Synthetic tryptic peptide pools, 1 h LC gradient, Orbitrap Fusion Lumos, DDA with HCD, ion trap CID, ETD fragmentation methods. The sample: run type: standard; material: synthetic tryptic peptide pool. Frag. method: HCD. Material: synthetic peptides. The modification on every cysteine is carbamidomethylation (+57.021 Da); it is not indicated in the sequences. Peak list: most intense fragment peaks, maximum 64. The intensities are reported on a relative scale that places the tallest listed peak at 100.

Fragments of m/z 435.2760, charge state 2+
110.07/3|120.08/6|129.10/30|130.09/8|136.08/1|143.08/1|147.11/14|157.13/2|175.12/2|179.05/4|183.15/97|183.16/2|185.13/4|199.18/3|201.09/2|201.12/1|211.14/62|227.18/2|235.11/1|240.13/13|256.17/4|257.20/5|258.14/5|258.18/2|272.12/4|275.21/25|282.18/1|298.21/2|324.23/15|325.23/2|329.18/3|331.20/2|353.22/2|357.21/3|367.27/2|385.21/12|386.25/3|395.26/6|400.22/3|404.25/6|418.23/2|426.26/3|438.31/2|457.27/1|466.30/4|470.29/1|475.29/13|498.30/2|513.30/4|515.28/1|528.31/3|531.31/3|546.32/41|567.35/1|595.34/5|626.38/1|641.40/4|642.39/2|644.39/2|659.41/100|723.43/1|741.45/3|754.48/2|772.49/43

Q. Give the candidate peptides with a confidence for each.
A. PLLAAEKK
Confidence: 99%

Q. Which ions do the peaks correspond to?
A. 129.10 = y1-H2O; 130.09 = y1-NH3; 143.08 = AA internal; 147.11 = y1; 157.13 = LA-CO internal; 183.15 = a2; 185.13 = LA internal; 199.18 = LL-CO internal; 201.09 = AE internal; 211.14 = b2; 227.18 = LL internal; 240.13 = EK-H2O internal; 256.17 = LAA internal; 257.20 = y2-H2O; 258.14 = EK internal; 258.18 = y2-NH3; 272.12 = AAE internal; 275.21 = y2; 298.21 = LLA internal; 324.23 = b3; 325.23 = b3 13C; 329.18 = AEK internal; 353.22 = b7-H2O++; 367.27 = a4; 385.21 = LAAE internal; 386.25 = y3-H2O; 395.26 = b4; 400.22 = AAEK internal; 404.25 = y3; 438.31 = a5; 457.27 = y4-H2O; 466.30 = b5; 475.29 = y4; 528.31 = y5-H2O; 546.32 = y5; 567.35 = a6; 595.34 = b6; 641.40 = y6-H2O; 642.39 = y6-H2O 13C; 659.41 = y6; 723.43 = b7; 754.48 = y7-H2O; 772.49 = y7

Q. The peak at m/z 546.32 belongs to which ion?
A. The peak at m/z 546.32 is y5: the last 5 residues (AAEKK), charge 1+.

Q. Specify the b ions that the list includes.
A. b2, b3, b4, b5, b6 and b7.

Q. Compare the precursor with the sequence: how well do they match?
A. Taking 435.2764 as the calculated m/z, the error equals -0.9 ppm.